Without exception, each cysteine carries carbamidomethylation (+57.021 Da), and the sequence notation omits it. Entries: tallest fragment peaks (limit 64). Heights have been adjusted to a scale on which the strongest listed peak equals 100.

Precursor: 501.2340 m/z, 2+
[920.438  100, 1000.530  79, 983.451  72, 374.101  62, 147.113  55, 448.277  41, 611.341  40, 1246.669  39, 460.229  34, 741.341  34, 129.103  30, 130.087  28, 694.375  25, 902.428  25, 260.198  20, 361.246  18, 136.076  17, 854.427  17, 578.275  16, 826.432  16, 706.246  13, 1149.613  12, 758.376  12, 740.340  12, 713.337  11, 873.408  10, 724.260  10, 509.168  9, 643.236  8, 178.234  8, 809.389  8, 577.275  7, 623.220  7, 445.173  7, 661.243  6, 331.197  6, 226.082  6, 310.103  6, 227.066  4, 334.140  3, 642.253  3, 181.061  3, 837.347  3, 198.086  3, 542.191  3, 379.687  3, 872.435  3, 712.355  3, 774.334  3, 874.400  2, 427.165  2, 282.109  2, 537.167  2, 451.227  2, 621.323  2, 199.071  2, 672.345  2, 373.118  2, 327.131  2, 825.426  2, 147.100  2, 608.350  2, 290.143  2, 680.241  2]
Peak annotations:
| m/z | ion |
|---|---|
| 147.11 | y1 |
| 260.20 | y2 |
| 361.25 | y3 |
| 448.28 | y4 |
| 611.34 | y5 |
| 758.38 | y6 |
| 873.41 | y7 |
| 129.10 | y1-H2O |
| 130.09 | y1-NH3 |
| 694.38 | y6-CH4SO |
| 226.08 | b2-H2O |
| 227.07 | b2-NH3 |
| 327.13 | b3-CH4SO |
| 373.12 | b3-H2O |
| 374.10 | b3-NH3 |
| 537.17 | b4-NH3 |
| 623.22 | b5-H2O |
| 724.26 | b6-H2O |
| 837.35 | b7-H2O |
| 136.08 | imm Y |
Proposed peptides: {"QDM[+15.9949]YSTLK": "99%"}
Mods: oxidation on M3
Chemical formula: C42H68N10O16S
Monoisotopic mass: 1000.4535 Da
Precursor error: -0.1 ppm
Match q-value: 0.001
From protein: Replication protein A 32 kDa subunit-like (LOC113498958, A0A7E5W334)
Protein positions: 221-228
Species: Trichoplusia ni
Neutral mass: 1000.453 Da
Order taken from the database: none

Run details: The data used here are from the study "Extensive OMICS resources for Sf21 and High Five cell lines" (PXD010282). The study's record names Spodoptera frugiperda and Trichoplusia ni. Sample conditions: strain: High Five; material: cells; extract: tryptic peptides, high pH reversed-phase prefractionated; method: MaxQuant Andromeda peak list, HCD FTMS. The enzyme used for digestion was trypsin. Fragments with a clear isotope pattern were recalculated as singly charged ions.